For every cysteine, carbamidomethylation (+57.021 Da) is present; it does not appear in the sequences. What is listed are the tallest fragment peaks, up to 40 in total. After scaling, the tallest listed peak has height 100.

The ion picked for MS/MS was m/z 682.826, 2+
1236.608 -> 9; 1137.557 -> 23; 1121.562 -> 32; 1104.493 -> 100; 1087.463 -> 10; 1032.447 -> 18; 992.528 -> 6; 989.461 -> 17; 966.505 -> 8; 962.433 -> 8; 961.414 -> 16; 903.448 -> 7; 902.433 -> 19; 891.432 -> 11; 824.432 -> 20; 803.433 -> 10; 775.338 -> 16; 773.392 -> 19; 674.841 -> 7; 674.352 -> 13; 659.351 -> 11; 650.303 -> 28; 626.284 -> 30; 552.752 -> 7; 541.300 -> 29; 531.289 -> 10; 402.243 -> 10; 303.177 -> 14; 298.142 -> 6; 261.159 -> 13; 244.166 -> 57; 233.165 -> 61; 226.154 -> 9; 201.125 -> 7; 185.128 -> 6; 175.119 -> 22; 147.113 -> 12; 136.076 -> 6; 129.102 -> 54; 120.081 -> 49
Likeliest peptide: LFN[Deamidated]SENQEVQR
Match probability: 99%
Calculated monoisotopic mass: 1363.6368 Da | Bond coverage: 10 of 10 | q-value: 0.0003 | Order taken from the database: none
Peak annotations:
1236.608 -> 9 unknown; 1137.557 -> 23 unknown; 1121.562 -> 32 unknown; 1104.493 -> 100 y9; 1087.463 -> 10 y9-17; 1032.447 -> 18 unknown; 992.528 -> 6 unknown; 989.461 -> 17 y8; 966.505 -> 8 unknown; 962.433 -> 8 unknown; 961.414 -> 16 unknown; 903.448 -> 7 unknown; 902.433 -> 19 y7; 891.432 -> 11 unknown; 824.432 -> 20 unknown; 803.433 -> 10 unknown; 775.338 -> 16 unknown; 773.392 -> 19 y6; 674.841 -> 7 unknown; 674.352 -> 13 unknown; 659.351 -> 11 y5; 650.303 -> 28 unknown; 626.284 -> 30 y10^2+; 552.752 -> 7 y9^2+; 541.300 -> 29 unknown; 531.289 -> 10 y4; 402.243 -> 10 y3; 303.177 -> 14 y2; 298.142 -> 6 unknown; 261.159 -> 13 b2; 244.166 -> 57 unknown; 233.165 -> 61 a2; 226.154 -> 9 unknown; 201.125 -> 7 unknown; 185.128 -> 6 unknown; 175.119 -> 22 y1; 147.113 -> 12 unknown; 136.076 -> 6 unknown; 129.102 -> 54 unknown; 120.081 -> 49 F immonium

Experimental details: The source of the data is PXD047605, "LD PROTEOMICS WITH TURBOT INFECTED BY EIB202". The sample was taken from Scophthalmus maximus. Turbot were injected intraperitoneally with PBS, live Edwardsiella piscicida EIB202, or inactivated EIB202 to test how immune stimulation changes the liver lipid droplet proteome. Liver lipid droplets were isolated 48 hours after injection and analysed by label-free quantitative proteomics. Conditions of this sample: material: liver lipid droplets; time: 48 hours post-injection; treatment: PBS injection (control). The digestion used trypsin. Fragmentation: HCD; instrument: Q Exactive HF.